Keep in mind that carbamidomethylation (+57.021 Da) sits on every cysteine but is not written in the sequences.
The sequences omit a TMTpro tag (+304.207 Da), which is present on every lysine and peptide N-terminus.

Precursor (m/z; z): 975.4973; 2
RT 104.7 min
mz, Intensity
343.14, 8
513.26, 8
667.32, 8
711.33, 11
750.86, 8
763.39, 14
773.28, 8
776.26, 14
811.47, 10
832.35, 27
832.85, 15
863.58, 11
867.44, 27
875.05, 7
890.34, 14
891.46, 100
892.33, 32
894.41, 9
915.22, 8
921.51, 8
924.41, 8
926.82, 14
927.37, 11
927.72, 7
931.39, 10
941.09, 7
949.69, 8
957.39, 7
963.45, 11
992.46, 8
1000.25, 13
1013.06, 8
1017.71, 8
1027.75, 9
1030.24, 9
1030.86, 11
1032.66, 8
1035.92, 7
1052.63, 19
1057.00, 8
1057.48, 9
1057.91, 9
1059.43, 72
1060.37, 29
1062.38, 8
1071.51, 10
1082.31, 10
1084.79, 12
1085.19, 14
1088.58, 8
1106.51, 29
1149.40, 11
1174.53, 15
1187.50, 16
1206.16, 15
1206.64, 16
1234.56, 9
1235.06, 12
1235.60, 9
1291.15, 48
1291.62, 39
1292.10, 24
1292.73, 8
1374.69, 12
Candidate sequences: {"TMLLQPGESLGSYSY": "low"}
Marked peaks:
b4 763.39
y7 776.26
b5 891.46
b5 isotope 892.33
y10 1059.43
y10 isotope 1060.37
b8 1174.53
y11 1187.50
b10 1374.69

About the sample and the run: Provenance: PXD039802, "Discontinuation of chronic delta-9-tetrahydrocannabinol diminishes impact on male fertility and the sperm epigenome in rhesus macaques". Species: Macaca mulatta. Proteolytic enzyme: trypsin. Spectra were acquired on Orbitrap Fusion. Fragments were measured at unit resolution, so match them within 0.5 m/z.